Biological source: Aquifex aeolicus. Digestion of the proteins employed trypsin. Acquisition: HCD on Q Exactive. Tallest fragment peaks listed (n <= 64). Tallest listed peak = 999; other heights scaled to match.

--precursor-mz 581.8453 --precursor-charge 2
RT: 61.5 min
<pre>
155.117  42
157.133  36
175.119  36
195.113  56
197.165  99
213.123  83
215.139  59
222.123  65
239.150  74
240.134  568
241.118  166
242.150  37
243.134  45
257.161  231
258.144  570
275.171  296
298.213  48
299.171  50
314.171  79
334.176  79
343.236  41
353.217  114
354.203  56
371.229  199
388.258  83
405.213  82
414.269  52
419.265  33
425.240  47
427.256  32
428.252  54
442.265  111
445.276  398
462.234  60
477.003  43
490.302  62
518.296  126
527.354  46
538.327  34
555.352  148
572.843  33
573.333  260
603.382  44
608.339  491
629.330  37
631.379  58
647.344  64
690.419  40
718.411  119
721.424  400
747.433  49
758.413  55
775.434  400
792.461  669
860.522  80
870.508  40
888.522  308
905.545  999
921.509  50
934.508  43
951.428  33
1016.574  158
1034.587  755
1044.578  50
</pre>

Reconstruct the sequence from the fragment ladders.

The precursor m/z of 581.8453 at charge 2+ translates to a neutral mass of 1161.676 Da.

y ladder as read from the C-terminus, with water plus a proton (19.018) as the base:
y2 275.171: +256.153 = a gap that may be K + Q (this step gives no order)
y3 388.258: +113.087 = L/I
y4 445.276: +57.018 = G
y5 608.339: +163.063 = Y
y6 721.424: +113.085 = L/I
y7 792.461: +71.037 = A
y8 905.545: +113.084 = L/I
y9 1034.587: +129.042 = E
End of the y ladder to MH+: 128.10 = K

b ladder, read from the N-terminal end, beginning with a proton (1.007):
b2 258.144: +257.137 = a gap that may be E + K, or R + T (this step gives no order)
b3 371.229: +113.085 = L/I
b4 442.265: +71.036 = A
b5 555.352: +113.087 = L/I
b6 718.411: +163.059 = Y
b7 775.434: +57.023 = G
b8 888.522: +113.088 = L/I
b9 1016.574: +128.052 = Q
End of the b ladder to MH+ - H2O: 128.10 = K

The peptide that matches is KELALYGIQK, with a calculated mass of 1161.676 Da. Note that the steps do not separate L from I.

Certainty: 99%
Assignments:
- 275.171: y2
- 388.258: y3
- 445.276: y4
- 608.339: y5
- 721.424: y6
- 792.461: y7
- 905.545: y8
- 1034.587: y9
- 258.144: b2
- 371.229: b3
- 442.265: b4
- 555.352: b5
- 718.411: b6
- 775.434: b7
- 888.522: b8
- 1016.574: b9
- 257.161: y2-H2O
- 428.252: y4-NH3
- 240.134: b2-H2O
- 241.118: b2-NH3
- 353.217: b3-H2O
- 354.203: b3-NH3
- 425.240: b4-NH3
- 538.327: b5-NH3
- 758.413: b7-NH3
- 870.508: b8-H2O
- 343.236: a3
- 414.269: a4
- 527.354: a5
- 690.419: a6
- 860.522: a8
- 572.843: precursor-H2O++
- 573.333: precursor-NH3++
- 215.139: int. EL-CO
- 242.150: int. IQ
- 243.134: int. EL
- 298.213: int. LAL
- 299.171: int. GIQ
- 314.171: int. ELA
- 334.176: int. LYG
- 405.213: int. ALYG
- 427.256: int. ELAL
- 462.234: int. YGIQ